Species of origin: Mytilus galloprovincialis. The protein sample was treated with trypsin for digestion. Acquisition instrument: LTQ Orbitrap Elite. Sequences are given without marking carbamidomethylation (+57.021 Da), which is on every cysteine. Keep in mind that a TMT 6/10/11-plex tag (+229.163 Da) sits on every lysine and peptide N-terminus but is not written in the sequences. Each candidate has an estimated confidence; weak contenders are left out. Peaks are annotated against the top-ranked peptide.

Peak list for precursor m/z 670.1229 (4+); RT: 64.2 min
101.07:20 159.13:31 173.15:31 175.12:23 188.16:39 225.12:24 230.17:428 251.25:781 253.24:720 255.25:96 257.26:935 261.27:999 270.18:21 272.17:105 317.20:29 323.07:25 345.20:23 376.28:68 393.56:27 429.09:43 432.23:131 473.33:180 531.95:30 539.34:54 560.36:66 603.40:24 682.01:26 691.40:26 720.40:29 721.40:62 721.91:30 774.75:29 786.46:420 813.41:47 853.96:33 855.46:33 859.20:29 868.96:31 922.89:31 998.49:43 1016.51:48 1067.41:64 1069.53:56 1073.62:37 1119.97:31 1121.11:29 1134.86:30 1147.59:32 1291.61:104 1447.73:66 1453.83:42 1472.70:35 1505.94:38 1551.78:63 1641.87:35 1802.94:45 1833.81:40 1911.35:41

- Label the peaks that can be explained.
  376.28 (y1); 473.33 (y2); 560.36 (y3); 786.46 (y5); 317.20 (b1); 432.23 (b2); 1447.73 (b9); 272.17 (y3-17^2); 230.17 (whole tag)

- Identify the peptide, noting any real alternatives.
  SDSKPETEDSKPESPK
Confidence: 99%
Lower-ranked matches: none close